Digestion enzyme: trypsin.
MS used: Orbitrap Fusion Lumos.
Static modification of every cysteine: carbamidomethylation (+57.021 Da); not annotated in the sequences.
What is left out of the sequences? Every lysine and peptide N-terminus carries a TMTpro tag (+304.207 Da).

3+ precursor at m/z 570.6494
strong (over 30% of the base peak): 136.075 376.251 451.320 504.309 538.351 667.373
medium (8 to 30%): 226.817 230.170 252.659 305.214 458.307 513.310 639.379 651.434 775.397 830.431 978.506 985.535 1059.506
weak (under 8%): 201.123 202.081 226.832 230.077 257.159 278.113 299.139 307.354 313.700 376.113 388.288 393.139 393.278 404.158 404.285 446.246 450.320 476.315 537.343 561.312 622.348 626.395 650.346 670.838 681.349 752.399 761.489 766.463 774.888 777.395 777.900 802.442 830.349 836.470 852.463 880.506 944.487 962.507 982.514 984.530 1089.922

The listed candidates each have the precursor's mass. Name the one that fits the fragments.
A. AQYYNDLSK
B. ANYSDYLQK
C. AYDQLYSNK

A. Looking at matched b and y ions, we get 11 for A, 2 for B and 2 for C.

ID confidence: confident
Matched peaks: 136.075 is imm(Y), 201.123 is int(LS), 202.081 is int(ND-28), 230.077 is int(ND), 278.113 is int(YN), 305.214 is cleaved tag, 376.251 is b1, 393.139 is int(YND), 451.320 is y1, 476.315 is a2, 504.309 is b2, 538.351 is y2, 639.379 is a3, 650.346 is b3-17, 651.434 is y3, 667.373 is b3, 766.463 is y4, 802.442 is a4, 830.431 is b4, 880.506 is y5, 944.487 is b5, 1059.506 is b6